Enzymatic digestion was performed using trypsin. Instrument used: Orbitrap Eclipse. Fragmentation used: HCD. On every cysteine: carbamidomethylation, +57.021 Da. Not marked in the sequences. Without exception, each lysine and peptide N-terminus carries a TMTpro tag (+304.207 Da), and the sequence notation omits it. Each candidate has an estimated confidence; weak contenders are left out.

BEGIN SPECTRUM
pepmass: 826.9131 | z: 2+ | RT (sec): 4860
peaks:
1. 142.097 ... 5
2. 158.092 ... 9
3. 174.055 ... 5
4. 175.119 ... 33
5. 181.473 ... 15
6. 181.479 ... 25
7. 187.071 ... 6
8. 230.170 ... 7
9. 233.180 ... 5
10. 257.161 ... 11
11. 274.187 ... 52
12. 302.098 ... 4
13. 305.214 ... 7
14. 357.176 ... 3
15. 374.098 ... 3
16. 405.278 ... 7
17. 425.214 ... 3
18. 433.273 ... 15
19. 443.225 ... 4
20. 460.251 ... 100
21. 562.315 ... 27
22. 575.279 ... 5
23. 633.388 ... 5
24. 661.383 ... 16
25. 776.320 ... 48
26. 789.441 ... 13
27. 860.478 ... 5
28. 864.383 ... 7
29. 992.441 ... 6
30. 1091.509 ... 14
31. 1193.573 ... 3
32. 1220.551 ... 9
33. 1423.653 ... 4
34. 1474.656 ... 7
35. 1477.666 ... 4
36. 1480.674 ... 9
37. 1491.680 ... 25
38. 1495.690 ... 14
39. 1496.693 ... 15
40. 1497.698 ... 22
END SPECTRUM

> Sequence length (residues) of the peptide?
11 amino acid residues.

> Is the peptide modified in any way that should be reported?
Modified: yes (dioxidation on W6).

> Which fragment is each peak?
175.12 (y1), 274.19 (y2), 460.25 (y4), 575.28 (y5), 864.38 (y7), 992.44 (y8), 1091.51 (y9), 1220.55 (y10), 433.27 (b1), 562.32 (b2), 661.38 (b3), 789.44 (b4), 860.48 (b5), 1193.57 (b7), 158.09 (y1-17), 257.16 (y2-17), 443.23 (y4-17), 776.32 (y6-17), 405.28 (a1), 633.39 (a3), 187.07 (int(GE)), 302.10 (int(DGE)), 357.18 (int(EVQ)), 305.21 (cleaved tag)

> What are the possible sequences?
1) QEVQAW[Dioxidation]DGEVR - 90%

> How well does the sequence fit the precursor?
Error -0.6 ppm vs. calculated m/z 826.9136.

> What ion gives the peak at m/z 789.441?
The ion b4 gives the peak at m/z 789.441; it corresponds to the first 4 residues (QEVQ), charge 1+.

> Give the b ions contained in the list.
b1, b2, b3, b4, b5 and b7.

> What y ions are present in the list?
y1, y2, y4, y5, y7, y8, y9 and y10.